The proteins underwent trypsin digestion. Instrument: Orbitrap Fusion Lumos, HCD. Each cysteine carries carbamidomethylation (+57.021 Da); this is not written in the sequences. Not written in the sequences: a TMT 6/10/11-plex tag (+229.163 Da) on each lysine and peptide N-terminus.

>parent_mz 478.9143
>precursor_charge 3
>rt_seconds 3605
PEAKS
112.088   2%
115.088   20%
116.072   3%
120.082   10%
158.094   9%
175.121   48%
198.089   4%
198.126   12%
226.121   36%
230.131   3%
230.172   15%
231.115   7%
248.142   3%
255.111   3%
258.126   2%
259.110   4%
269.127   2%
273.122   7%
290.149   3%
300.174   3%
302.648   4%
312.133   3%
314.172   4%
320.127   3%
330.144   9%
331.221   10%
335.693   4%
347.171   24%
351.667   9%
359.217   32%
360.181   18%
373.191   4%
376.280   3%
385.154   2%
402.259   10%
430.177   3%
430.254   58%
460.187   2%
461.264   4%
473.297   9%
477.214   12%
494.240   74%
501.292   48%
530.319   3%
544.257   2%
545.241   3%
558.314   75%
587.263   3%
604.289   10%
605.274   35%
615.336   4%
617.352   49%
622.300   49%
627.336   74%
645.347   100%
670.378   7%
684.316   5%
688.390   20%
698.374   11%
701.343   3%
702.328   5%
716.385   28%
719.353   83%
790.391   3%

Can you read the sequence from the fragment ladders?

Converting the precursor at m/z 478.9143 (3+) to neutral mass gives 1433.721 Da.

y series, read from the C-terminus, beginning at water plus a proton (19.018):
y1 175.121: +156.103 = R
y2 290.149: +115.028 = D
y3 347.171: +57.022 = G
y4 494.240: +147.069 = F
y5 622.300: +128.060 = Q
y6 719.353: +97.053 = P
y7 790.391: +71.038 = A
Mass difference, last y ion to MH+: 644.34 = an unresolved gap

Series: b; read from: N-terminus; start: a proton (1.007):
b1 359.217: +358.210 = E with the terminal +229.16
b2 430.254: +71.037 = A
b3 501.292: +71.038 = A
b4 558.314: +57.022 = G
b5 645.347: +87.033 = S
b6 716.385: +71.038 = A

Matched peptide: EAAGSAPQFGDR. Calculated mass: 1433.710 Da.

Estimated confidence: 99%
Matched peaks: 645.347 (b5); 719.353 (y6); 558.314 (b4); 627.336 (b5-H2O); 494.240 (y4); 430.254 (b2); 617.352 (a5); 622.300 (y5); 175.121 (y1); 501.292 (b3); 226.121 (internal PQ); 605.274 (y5-NH3); 359.217 (b1); 716.385 (b6); 347.171 (y3); 688.390 (a6); 360.181 (y6++); 230.172 (intact tag); 198.126 (internal PQ-CO); 477.214 (y4-NH3); 698.374 (b6-H2O); 120.082 (immonium F); 402.259 (a2); 331.221 (a1); 604.289 (y5-H2O); 330.144 (y3-NH3); 351.667 (y6-NH3++); 158.094 (y1-NH3); 473.297 (a3); 273.122 (y2-NH3); 702.328 (y6-NH3); 373.191 (internal PQF); 302.648 (y5-H2O++); 545.241 (internal PQFGD); 790.391 (y7); 530.319 (a4); 320.127 (internal FGD); 290.149 (y2); 701.343 (y6-H2O); 112.088 (immonium R-NH3)